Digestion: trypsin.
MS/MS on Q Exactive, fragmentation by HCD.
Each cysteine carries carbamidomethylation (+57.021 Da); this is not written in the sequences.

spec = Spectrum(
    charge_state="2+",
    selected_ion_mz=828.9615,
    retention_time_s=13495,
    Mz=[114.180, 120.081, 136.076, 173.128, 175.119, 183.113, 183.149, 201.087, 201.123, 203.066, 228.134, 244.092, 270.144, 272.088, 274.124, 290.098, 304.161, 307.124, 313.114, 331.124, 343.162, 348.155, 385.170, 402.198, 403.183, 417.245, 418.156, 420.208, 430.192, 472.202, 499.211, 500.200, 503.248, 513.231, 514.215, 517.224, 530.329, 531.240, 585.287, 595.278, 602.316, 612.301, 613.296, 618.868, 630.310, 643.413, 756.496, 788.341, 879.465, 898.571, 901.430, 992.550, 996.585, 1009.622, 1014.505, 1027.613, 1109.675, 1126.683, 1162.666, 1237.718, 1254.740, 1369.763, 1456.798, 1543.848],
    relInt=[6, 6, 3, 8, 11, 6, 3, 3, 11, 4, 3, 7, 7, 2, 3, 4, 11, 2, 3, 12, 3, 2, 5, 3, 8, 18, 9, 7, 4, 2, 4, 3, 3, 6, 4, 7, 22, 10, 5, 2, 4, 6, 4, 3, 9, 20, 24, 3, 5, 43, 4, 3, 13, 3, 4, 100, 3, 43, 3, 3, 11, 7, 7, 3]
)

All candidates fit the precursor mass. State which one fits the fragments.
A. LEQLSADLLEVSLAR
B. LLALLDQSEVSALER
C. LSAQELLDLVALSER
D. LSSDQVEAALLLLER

Answer: D (LSSDQVEAALLLLER). Matched b and y ions: 2 for A, 4 for B, 5 for C and 18 for D.

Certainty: near certain
What each peak is: 1027.613 (y9), 1126.683 (y10), 898.571 (y8), 756.496 (y6), 530.329 (y4), 643.413 (y5), 417.245 (y3), 331.124 (SDQ internal), 175.119 (y1), 201.123 (b2), 1254.740 (y11), 304.161 (y2), 531.240 (b5), 630.310 (b6), 418.156 (SSDQ internal), 403.183 (b4), 173.128 (a2), 1456.798 (y13), 244.092 (DQ internal), 1369.763 (y12), 270.144 (b3-H2O), 183.113 (b2-H2O), 612.301 (b6-H2O), 513.231 (b5-H2O), 385.170 (b4-H2O), 203.066 (SD internal), 602.316 (a6), 430.192 (SDQV internal), 1014.505 (b10), 901.430 (b9), 514.215 (b5-NH3), 290.098 (SSD internal), 1237.718 (y11-NH3), 618.868 (y11-H2O^2+), 228.134 (QV internal), 503.248 (a5), 313.114 (SDQ-H2O internal), 343.162 (DQV internal), 201.087 (EA internal), 472.202 (DQVE internal), 272.088 (SSD-H2O internal)